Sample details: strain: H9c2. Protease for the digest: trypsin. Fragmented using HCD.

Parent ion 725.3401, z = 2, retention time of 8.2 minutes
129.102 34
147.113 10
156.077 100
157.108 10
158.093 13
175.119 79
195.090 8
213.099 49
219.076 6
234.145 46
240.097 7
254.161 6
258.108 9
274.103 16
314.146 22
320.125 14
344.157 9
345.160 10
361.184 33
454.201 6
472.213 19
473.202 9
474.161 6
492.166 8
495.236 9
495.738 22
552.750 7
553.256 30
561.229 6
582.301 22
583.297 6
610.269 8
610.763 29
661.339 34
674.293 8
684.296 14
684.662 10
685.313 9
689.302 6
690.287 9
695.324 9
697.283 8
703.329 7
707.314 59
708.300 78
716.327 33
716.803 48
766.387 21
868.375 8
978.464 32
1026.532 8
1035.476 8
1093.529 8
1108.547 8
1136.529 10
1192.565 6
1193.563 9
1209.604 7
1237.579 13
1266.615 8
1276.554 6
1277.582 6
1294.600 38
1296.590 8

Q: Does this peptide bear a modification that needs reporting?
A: The answer is no.

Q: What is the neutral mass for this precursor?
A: Result 1448.666 Da; calc: (m/z − 1.00728) × 2.

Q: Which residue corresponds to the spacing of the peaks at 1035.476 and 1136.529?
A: The distance between the peaks is 101.053, which fits the residue mass of threonine (T), 101.048.

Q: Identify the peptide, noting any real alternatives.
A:
* RPGAAEPSPDGTTGH, 0.99

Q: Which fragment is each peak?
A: 156.077 is y1 | 213.099 is y2 | 314.146 is y3 | 472.213 is y5 | 684.296 is y7 | 868.375 is y9 | 254.161 is b2 | 582.301 is b6 | 766.387 is b8 | 978.464 is b10 | 1035.476 is b11 | 1136.529 is b12 | 1237.579 is b13 | 1294.600 is b14 | 195.090 is y2-H2O | 454.201 is y5-H2O | 661.339 is b7-H2O | 1277.582 is b14-NH3 | 1266.615 is a14 | 716.327 is p-H2O^2+ | 274.103 is int DGT

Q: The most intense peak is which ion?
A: m/z 156.077 is labelled y1, which refers to the last residue (H), charge 1+.

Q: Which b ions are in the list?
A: b2, b6, b8, b10, b11, b12, b13 and b14.